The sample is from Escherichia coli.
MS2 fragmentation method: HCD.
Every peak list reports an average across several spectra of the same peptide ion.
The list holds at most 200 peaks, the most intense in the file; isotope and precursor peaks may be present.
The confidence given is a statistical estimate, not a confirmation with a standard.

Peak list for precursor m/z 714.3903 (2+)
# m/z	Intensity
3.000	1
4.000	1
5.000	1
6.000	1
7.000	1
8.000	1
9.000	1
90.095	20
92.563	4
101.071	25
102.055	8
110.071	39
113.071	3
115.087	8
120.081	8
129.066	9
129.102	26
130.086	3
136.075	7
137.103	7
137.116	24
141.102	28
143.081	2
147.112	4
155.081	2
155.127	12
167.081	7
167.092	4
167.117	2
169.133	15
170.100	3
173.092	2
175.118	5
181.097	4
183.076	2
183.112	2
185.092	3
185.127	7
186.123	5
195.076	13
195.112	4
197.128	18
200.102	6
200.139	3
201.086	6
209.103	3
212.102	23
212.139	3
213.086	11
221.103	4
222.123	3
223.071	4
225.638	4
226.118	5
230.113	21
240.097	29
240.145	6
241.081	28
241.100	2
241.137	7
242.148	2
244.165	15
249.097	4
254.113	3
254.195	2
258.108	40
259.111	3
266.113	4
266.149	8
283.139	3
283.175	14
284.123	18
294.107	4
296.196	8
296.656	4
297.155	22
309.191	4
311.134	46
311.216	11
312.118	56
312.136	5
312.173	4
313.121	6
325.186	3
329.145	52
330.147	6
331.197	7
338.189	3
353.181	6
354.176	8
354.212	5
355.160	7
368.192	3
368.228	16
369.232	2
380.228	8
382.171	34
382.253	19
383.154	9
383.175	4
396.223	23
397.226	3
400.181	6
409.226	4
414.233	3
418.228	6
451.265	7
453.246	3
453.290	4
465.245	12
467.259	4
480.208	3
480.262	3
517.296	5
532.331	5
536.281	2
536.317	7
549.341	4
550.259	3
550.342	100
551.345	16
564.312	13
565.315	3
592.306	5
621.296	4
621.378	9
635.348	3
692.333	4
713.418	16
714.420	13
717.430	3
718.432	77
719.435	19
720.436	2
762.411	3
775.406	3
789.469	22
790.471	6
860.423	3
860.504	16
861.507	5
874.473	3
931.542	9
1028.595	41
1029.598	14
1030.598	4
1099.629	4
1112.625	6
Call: QEAAPAAAPAPAAGVK[Label:13C(6)15N(2)] - 99%
Formula: C56[13C]6H102N16[15N]2O20
Protein: Dihydrolipoyllysine-residue acetyltransferase component of pyruvate dehydrogenase complex (aceF, P06959)
Residues: 192-207
Taxon: Escherichia coli
Peak identities: {"101.071": "a1", "102.055": "E immonium", "115.087": "int. AA-CO", "129.066": "int. AG", "137.116": "y1-H2O", "143.081": "int. AA", "155.127": "y1", "173.092": "int. EA-CO", "183.076": "int. EA-H2O", "200.102": "int. AAG", "201.086": "int. EA", "230.113": "a2", "240.097": "b2-H2O", "241.081": "b2-NH3", "241.100": "b2-H2O isotope", "254.195": "y2", "258.108": "b2", "259.111": "b2 isotope", "266.149": "int. PAP", "297.155": "int. PAAG", "311.134": "b3-H2O", "311.216": "y3", "312.118": "b3-NH3", "312.136": "b3-H2O isotope", "313.121": "b3-NH3 isotope", "329.145": "b3", "330.147": "b3 isotope", "382.171": "b4-H2O", "382.253": "y4", "383.154": "b4-NH3", "383.175": "b4-H2O isotope", "396.223": "int. PAAGV", "397.226": "int. PAAGV isotope", "400.181": "b4", "453.290": "y5", "465.245": "int. PAPAAG", "480.208": "b5-NH3", "550.259": "b6-H2O", "550.342": "y6", "551.345": "y6 isotope", "621.296": "b7-H2O", "621.378": "y7", "692.333": "b8-H2O", "718.432": "y8", "719.435": "y8 isotope", "720.436": "y8 2nd isotope", "789.469": "y9", "790.471": "y9 isotope", "860.423": "b10-H2O", "860.504": "y10", "861.507": "y10 isotope", "931.542": "y11", "1028.595": "y12", "1029.598": "y12 isotope", "1030.598": "y12 2nd isotope", "1099.629": "y13"}